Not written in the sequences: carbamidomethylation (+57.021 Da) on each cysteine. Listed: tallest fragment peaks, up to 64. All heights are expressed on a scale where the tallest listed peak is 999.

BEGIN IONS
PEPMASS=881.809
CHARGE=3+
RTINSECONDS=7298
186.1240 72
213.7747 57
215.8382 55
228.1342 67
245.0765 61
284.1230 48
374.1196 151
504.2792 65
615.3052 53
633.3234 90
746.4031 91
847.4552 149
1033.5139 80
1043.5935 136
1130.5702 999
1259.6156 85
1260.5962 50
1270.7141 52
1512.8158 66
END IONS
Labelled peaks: 504.2792 -> y4; 633.3234 -> y5; 746.4031 -> y6; 847.4552 -> y7; 1033.5139 -> y9; 1130.5702 -> y10; 1259.6156 -> y11; 186.1240 -> b2; 1043.5935 -> b10; 1270.7141 -> b12; 615.3052 -> y5-H2O; 228.1342 -> int. LN; 284.1230 -> int. EPG
Peptide call: GKVFNVIGEVLNLEPGETIEVTER via the M+1 peak, 90%
Modifications: none
Molecular formula: C117H192N30O39
Theoretical neutral mass: 2641.3963 Da
Explained intensity: 82%
Bonds covered: 10 of 23
Precursor neutral mass: 2642.405 Da (M+1 peak)

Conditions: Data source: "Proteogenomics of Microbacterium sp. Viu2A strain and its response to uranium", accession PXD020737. Material from Microbacterium sp. was analysed. Conditions of this sample: strain: Viu2A. Enzyme used for proteolysis: trypsin. Instrument: Q Exactive HF.